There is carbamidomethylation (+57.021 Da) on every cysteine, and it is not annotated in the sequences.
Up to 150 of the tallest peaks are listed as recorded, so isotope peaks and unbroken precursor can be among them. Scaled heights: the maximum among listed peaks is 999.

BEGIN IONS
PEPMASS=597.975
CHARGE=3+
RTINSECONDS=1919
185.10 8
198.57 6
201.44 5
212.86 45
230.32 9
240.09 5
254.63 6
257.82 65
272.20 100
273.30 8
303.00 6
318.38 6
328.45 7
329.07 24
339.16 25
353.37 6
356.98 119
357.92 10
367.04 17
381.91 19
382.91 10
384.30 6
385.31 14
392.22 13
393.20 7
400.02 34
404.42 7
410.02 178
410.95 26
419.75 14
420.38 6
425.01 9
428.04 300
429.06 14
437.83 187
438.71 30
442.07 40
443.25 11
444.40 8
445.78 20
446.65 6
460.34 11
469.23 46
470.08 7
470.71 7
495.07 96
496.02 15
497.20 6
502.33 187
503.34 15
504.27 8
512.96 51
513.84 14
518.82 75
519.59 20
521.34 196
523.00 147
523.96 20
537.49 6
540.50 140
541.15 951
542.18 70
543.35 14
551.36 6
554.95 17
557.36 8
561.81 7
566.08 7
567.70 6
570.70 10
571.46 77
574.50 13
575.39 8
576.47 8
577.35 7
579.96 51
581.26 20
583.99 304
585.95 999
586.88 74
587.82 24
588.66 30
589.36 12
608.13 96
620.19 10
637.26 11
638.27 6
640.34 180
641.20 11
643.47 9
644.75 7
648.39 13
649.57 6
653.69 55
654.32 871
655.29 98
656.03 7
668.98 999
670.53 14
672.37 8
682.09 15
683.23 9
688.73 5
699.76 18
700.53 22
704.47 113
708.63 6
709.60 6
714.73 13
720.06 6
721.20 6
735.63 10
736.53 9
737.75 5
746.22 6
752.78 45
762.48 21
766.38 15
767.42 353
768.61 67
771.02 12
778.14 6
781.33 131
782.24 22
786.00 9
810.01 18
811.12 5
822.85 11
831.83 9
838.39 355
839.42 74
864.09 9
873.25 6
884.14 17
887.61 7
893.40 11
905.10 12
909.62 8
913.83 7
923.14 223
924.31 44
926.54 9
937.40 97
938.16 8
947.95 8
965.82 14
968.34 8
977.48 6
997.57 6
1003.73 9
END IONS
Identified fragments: 762.48 (y7), 583.99 (y10++), 640.34 (y11++), 668.98 (y12++), 704.47 (y13++), 781.33 (y15++), 521.34 (y15+++), 495.07 (b6-H2O), 502.33 (y9++ or y14+++), 496.02 (b6-H2O isotope)
Shortlist:
  ETGPAGLYLQGMGVDRK - 0.99
Mods: none; Monoisotopic mass: 1790.8985 Da; Share of listed intensity explained: 24%; From protein: Aconitate hydratase (Amuc_0904, B2UQK1); Protein's organism: Akkermansia muciniphila; Neutral mass: 1790.903 Da

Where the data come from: The sample was taken from Akkermansia muciniphila ATCC BAA-835. Conditions of this sample: strain: Muc T (ATCC BAA-835); material: cells; genotype: wild type; medium: basal medium with 0.5% purified mucin; time: 15 h. The proteins underwent trypsin digestion. How were the spectra acquired? On LTQ Orbitrap, using CID. MS2 resolution: low (0.5 m/z tolerance).